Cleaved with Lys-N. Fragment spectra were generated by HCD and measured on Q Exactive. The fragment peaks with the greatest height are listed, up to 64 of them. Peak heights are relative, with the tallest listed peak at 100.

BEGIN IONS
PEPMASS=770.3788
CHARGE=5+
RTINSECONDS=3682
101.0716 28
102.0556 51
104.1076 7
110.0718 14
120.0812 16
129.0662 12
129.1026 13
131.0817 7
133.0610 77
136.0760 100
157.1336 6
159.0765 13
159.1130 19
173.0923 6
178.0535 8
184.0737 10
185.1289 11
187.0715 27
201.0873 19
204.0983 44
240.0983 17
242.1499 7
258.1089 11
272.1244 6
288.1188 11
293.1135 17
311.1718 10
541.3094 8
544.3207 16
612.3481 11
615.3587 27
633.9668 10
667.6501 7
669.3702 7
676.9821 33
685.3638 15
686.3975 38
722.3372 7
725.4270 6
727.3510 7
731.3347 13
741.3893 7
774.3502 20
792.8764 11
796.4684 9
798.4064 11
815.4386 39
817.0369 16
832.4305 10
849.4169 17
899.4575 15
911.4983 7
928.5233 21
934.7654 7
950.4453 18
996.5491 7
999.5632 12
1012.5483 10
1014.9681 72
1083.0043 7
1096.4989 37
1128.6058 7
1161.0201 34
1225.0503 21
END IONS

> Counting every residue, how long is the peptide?
A total of 34 residues.

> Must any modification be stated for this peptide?
Yes, the following: carbamidomethylation on C10.

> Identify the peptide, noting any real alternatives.
KARVDDFPQC[+57.0215]VHMISDEYEQLSAEALEAARIAAN
How sure: very strong
Also possible: none in contention

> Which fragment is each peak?
y1+ = 133.06; y2+ = 204.10; y5+ = 544.32; y6+ = 615.36; y7+ = 686.40; y8+ = 815.44; y9+ = 928.52; y10+ = 999.56; y11+ = 1128.61; b6+ = 685.36; b7+ = 832.43; b12++ = 727.35; b13++ = 792.88; b14++ = 849.42; b16++ = 950.45; b16+++ = 633.97; b17++ = 1014.97; b17+++ = 676.98; b18++ = 1096.50; b18+++ = 731.33; b19++ = 1161.02; b19+++ = 774.35; b20++ = 1225.05; b20+++ = 817.04; y2-NH3+ = 187.07; y3-NH3+ = 258.11; y7-NH3+ = 669.37; y8-NH3+ = 798.41; y9-NH3+ = 911.50; int(SA-CO) = 131.08; int(AL-CO) = 157.13; int(SA) = 159.08; int(AE-CO) = 173.09; int(AL) = 185.13; int(AE) = 201.09; int(QL) = 242.15; int(AEA) = 272.12; int(SAE) = 288.12; int(EY) = 293.11; imm. Q = 101.07; imm. E = 102.06; imm. H = 110.07; imm. F = 120.08; imm. Y = 136.08